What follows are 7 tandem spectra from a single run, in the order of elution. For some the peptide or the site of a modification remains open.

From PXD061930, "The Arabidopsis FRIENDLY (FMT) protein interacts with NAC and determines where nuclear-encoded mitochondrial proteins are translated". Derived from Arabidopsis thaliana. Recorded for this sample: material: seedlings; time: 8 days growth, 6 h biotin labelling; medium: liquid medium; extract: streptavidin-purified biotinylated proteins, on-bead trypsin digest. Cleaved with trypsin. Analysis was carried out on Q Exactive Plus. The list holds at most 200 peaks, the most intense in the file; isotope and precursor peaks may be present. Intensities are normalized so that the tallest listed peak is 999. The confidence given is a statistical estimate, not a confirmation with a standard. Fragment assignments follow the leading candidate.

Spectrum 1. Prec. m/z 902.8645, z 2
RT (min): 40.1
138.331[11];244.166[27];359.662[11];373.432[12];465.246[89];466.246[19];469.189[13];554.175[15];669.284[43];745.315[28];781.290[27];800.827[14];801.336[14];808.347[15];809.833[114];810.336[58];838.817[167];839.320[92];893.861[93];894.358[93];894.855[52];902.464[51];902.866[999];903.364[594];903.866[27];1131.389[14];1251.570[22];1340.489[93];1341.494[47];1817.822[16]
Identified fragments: no assignments
Sequence: unassigned

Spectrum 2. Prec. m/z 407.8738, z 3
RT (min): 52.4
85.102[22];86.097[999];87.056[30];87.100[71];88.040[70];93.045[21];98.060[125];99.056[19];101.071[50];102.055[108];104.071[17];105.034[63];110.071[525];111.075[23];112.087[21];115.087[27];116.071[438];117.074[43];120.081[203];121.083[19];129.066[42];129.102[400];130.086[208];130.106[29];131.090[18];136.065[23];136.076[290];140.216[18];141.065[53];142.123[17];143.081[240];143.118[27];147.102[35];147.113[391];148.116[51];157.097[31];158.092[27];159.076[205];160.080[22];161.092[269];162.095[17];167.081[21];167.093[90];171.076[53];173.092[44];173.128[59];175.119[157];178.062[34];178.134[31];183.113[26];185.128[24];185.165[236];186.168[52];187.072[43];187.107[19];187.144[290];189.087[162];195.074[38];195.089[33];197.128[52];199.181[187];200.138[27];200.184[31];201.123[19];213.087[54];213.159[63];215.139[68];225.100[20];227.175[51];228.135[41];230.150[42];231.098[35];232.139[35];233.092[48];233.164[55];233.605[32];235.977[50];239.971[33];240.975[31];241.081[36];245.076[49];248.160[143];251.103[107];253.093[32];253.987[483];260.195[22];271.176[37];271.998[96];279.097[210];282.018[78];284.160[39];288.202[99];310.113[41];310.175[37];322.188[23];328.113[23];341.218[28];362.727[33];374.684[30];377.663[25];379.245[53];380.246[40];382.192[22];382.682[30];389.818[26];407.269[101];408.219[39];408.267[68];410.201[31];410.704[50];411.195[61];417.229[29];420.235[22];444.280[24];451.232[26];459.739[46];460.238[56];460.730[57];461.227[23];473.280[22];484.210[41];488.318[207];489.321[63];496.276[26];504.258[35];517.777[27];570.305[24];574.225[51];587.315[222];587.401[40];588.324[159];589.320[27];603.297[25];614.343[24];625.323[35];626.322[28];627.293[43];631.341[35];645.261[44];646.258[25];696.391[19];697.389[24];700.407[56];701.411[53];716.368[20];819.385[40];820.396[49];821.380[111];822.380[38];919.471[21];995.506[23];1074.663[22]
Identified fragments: no assignments
Sequence: no peptide assigned

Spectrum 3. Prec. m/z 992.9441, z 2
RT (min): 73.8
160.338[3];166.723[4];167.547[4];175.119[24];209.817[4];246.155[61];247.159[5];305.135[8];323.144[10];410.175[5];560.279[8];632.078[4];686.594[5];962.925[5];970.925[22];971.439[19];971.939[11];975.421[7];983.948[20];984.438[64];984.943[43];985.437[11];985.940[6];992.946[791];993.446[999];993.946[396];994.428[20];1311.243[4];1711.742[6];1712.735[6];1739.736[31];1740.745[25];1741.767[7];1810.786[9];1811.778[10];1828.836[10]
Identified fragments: no assignments
Sequence: not identified

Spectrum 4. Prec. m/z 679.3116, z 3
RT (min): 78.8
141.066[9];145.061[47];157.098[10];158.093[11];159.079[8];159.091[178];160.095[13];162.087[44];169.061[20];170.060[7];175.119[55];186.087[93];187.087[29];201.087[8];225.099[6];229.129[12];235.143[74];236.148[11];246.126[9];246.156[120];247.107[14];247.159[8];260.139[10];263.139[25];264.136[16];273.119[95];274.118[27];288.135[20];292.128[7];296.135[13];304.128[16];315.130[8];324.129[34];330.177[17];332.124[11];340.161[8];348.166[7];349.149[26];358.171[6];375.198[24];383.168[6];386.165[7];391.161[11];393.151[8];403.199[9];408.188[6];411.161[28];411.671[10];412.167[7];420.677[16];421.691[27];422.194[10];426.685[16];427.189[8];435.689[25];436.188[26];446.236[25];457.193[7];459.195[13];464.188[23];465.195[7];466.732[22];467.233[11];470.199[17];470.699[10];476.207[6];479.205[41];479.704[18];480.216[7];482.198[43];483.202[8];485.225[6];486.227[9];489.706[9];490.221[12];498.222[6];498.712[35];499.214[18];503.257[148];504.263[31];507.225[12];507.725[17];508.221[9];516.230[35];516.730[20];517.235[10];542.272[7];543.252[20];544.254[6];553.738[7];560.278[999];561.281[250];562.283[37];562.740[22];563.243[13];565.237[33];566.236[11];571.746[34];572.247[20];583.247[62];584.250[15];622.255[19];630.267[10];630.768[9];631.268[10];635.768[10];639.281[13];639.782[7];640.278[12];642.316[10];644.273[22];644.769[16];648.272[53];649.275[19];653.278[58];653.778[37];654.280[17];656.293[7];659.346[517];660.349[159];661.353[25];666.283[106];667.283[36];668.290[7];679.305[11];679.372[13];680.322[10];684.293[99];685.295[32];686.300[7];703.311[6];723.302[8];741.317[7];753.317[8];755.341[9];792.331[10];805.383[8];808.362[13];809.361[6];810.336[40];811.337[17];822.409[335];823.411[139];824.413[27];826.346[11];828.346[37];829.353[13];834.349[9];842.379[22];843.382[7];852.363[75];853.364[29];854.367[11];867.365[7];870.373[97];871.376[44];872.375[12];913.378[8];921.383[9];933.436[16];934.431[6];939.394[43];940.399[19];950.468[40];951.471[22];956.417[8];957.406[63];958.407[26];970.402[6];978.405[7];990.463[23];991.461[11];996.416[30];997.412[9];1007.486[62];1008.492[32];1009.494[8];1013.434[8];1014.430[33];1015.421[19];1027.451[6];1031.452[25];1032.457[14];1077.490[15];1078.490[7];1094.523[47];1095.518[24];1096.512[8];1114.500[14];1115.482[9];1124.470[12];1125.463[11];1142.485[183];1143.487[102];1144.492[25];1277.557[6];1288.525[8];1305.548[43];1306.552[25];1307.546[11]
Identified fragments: no assignments
Sequence: unidentified

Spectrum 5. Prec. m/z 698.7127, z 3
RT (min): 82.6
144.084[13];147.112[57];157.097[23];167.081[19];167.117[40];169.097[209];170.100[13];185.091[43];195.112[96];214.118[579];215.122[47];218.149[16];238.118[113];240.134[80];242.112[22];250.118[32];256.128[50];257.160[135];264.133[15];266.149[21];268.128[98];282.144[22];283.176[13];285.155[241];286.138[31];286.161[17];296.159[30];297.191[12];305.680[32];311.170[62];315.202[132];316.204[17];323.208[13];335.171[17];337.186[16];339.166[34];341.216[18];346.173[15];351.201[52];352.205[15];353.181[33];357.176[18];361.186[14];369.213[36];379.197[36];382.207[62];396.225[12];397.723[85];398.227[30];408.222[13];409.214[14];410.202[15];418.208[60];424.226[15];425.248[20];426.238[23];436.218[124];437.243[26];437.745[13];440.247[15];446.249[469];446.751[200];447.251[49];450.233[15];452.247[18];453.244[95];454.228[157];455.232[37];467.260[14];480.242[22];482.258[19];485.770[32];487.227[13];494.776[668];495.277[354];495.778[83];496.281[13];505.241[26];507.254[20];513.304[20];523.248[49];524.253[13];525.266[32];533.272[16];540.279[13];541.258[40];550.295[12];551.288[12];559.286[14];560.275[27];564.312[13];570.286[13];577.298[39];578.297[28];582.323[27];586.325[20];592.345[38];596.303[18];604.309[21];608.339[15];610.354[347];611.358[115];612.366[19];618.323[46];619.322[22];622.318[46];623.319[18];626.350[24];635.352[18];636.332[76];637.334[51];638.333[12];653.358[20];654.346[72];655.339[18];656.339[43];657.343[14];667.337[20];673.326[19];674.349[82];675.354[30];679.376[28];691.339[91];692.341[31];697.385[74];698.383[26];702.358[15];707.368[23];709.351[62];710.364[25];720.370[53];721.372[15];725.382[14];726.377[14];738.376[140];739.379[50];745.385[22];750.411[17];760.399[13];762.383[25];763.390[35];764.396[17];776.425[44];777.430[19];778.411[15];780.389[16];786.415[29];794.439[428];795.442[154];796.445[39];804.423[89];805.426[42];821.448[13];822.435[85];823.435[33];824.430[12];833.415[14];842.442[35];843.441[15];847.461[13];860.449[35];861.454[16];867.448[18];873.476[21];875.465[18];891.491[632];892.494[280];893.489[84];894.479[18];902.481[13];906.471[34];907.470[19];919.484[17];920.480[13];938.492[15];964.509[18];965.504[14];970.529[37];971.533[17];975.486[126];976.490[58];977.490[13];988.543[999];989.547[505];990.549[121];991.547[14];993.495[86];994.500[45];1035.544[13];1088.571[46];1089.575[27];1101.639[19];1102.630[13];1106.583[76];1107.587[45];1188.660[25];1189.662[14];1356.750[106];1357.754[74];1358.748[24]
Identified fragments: no assignments
Sequence: no confident match

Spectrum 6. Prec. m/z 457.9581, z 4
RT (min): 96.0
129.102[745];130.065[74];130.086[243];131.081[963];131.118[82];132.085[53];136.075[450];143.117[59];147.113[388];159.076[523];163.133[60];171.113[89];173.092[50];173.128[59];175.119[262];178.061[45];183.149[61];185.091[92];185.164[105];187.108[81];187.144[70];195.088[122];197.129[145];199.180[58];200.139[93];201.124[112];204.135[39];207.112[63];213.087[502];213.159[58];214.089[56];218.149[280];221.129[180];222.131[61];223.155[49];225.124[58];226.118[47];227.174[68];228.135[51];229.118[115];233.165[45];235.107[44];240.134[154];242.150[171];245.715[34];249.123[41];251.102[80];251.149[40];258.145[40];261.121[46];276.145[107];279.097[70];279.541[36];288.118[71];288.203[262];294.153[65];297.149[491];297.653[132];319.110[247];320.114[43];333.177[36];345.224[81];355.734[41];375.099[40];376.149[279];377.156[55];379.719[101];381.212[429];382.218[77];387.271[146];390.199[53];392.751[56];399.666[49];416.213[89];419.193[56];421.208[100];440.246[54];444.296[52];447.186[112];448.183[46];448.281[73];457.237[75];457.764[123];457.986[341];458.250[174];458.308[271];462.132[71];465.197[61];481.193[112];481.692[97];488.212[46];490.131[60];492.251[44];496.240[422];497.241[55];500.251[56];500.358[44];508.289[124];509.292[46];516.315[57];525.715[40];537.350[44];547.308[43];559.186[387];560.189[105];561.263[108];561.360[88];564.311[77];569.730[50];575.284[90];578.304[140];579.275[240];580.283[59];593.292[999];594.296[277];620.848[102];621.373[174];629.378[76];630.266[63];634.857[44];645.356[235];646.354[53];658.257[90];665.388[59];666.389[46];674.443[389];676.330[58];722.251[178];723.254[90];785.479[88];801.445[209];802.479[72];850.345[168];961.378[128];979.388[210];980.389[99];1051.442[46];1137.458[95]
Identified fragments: no assignments
Sequence: unknown

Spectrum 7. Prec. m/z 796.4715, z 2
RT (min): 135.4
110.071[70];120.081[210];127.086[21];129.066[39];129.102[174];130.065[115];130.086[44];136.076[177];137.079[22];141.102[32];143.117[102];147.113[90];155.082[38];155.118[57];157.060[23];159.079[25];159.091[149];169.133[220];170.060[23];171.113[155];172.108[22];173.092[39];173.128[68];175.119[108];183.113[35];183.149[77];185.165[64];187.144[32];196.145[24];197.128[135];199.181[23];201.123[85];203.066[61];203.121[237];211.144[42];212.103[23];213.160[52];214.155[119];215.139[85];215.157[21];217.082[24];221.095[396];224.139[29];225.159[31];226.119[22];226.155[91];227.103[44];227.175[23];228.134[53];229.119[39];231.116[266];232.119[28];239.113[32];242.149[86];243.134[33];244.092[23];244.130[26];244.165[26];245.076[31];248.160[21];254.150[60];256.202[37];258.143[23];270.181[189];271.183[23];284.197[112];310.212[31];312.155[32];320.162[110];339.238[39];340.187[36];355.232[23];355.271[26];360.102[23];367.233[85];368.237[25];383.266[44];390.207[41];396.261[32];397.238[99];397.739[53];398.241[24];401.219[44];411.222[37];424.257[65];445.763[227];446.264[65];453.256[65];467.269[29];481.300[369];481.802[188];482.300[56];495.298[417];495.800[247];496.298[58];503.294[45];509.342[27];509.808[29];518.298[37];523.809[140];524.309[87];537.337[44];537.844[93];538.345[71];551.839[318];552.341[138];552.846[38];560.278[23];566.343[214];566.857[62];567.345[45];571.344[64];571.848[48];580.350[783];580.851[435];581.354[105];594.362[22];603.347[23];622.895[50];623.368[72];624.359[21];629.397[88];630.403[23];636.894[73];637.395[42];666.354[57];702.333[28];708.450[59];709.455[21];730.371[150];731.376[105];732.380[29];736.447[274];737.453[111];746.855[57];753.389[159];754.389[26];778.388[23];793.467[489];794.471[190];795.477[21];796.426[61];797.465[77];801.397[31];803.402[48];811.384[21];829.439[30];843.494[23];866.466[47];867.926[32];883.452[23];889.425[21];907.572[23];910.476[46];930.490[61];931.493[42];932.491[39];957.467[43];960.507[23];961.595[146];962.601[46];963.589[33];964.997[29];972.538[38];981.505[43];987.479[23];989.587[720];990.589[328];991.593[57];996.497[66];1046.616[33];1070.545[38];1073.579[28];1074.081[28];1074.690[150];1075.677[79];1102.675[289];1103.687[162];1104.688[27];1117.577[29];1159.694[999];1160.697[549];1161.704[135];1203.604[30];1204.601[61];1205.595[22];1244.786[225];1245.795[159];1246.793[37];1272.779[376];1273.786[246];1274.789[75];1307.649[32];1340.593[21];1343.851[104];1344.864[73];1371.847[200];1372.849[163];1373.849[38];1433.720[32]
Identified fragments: no assignments
Sequence: no reliable match